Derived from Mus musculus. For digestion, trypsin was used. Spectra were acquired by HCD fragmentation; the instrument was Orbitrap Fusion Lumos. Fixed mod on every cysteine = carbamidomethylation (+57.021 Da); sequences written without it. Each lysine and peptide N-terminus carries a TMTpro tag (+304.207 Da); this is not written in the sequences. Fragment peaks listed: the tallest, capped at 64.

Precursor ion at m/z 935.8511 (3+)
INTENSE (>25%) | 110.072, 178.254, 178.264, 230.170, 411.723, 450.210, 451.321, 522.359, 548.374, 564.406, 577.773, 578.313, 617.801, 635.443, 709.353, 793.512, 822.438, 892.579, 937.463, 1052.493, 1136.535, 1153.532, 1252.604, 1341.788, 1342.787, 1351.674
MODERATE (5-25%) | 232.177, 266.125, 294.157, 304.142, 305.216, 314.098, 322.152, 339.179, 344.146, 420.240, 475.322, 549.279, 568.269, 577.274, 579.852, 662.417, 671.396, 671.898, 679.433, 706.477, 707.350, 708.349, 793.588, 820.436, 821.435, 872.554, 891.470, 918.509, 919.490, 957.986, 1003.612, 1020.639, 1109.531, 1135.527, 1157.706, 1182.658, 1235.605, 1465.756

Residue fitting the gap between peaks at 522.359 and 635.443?
The distance between the peaks is 113.084, which fits the residue mass of leucine or isoleucine (L/I), 113.084.

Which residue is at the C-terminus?
Residue: lysine (K).

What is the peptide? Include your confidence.
  DSAMIDDTVVIPSHQVSALAK: near certain, 99%

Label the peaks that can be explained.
{"709.353": "b4+", "451.321": "y1+", "793.512": "y5+", "522.359": "y2+", "1052.493": "b7+", "822.438": "b5+", "1153.532": "b8+", "578.313": "b3+", "1342.787": "y10+ 13C", "635.443": "y3+", "450.210": "PSHQ internal", "892.579": "y6+", "1351.674": "b10+", "110.072": "immonium H", "1341.788": "y10+", "1252.604": "b9+", "937.463": "b6+", "1136.535": "b8-H2O+ 13C", "706.477": "y4+", "420.240": "b1+", "549.279": "PSHQV internal", "1135.527": "b8-H2O+", "1020.639": "y7+", "671.898": "y10++ 13C", "305.216": "whole tag", "322.152": "PSH internal", "671.396": "y10++", "344.146": "IDD internal", "1003.612": "y7-NH3+", "266.125": "HQ internal", "1157.706": "y8+", "304.142": "PSH-H2O internal"}

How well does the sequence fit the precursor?
Calc. m/z 935.8486, error +2.7 ppm.